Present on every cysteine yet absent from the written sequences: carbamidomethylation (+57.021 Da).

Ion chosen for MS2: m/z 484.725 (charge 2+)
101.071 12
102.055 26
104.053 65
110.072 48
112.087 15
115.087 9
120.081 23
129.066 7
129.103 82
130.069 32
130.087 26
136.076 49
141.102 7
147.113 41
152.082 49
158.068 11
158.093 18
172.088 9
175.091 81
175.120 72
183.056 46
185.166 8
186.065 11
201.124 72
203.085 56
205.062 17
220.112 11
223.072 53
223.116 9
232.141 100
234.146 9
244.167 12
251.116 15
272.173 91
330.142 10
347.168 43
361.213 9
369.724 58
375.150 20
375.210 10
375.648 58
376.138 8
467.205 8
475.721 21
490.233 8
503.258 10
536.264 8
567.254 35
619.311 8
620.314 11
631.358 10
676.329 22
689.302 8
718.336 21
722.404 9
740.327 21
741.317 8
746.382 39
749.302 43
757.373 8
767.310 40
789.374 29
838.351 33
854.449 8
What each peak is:
ion	m/z
imm E	102.06
imm H	110.07
imm R-NH3	112.09
a1	152.08
y1-NH3	158.09
y1	175.12
a2	223.12
b2	251.12
precursor-H2O++	475.72
y4	490.23
y6	718.34
y7	789.37
Peptide candidates: {"(+42.01)-HALDDAER": "less likely, 35%"}
Neutral mass: 967.435 Da

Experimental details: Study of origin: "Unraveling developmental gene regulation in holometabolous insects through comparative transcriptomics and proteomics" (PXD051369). Biological source: Bombyx mori. Sample details: material: whole animal; time: pupa, day 3 post-pupation; stage: pupa. Digestion enzyme: trypsin. Data were collected with HCD fragmentation on Orbitrap Exploris 480.